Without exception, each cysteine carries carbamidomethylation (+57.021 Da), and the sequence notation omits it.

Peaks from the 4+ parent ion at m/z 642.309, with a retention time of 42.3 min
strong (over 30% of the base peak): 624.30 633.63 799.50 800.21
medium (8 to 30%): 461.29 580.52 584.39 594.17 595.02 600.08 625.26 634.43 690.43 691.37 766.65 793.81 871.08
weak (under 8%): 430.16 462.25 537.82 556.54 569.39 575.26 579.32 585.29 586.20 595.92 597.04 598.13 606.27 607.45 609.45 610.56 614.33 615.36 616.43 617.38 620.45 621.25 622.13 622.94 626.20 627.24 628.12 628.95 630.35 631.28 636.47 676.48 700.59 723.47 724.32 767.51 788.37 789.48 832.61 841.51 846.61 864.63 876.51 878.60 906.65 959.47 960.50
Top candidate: AVVESQAFKNILVDEMDM[Oxidation]M[Oxidation]HAR
Match confidence: 35%
Also possible: AVVESQAFKNILVDEM[Oxidation]DM[Oxidation]MHAR (35%); AVVESQAFKNILVDEM[Oxidation]DMM[Oxidation]HAR (30%)
Precursor neutral mass: 2565.207 Da
Annotation, assuming the first:
ion	m/z
y9++	584.39
y10++	633.63
y11++	690.43
y19+++	766.65
y20+++	799.50
b6	614.33
b11++	594.17

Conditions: Sample conditions: run type: standard; material: synthetic tryptic peptide pool. Run on Orbitrap Fusion ETD, fragmented with CID. Expect fragment mass errors of up to 0.5 m/z. Origin: chemical peptide synthesis.